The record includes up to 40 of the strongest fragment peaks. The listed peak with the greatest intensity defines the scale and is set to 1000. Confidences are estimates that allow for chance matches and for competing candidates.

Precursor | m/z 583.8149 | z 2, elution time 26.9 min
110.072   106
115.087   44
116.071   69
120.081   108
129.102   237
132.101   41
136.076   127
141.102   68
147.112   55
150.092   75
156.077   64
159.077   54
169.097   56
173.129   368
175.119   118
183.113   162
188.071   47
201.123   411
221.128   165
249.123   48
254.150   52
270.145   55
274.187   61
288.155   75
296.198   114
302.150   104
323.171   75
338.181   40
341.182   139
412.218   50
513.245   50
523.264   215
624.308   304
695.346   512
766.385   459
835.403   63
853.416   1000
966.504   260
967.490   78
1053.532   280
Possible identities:
#1 ISISAATGQYR (near certain, 99%)
Chemical formula: C50H83N15O17; Precursor mass error: +5.2 ppm; Share of listed intensity explained: 72%; Bond coverage: 9 of 10; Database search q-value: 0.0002; Precursor neutral mass: 1165.615 Da
Fragment annotation:
136.076,immonium Y
159.077,int(SA)
173.129,a2
175.119,y1
183.113,b2-H2O
201.123,b2
270.145,int(SIS-H2O)
288.155,int(SIS)
296.198,b3-H2O
338.181,y2
523.264,y4
624.308,y5
695.346,y6
766.385,y7
835.403,y8-H2O
853.416,y8
966.504,y9
1053.532,y10

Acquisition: The peptides come from proteins digested with trypsin. The spectra come from Q Exactive, and fragmentation was by HCD.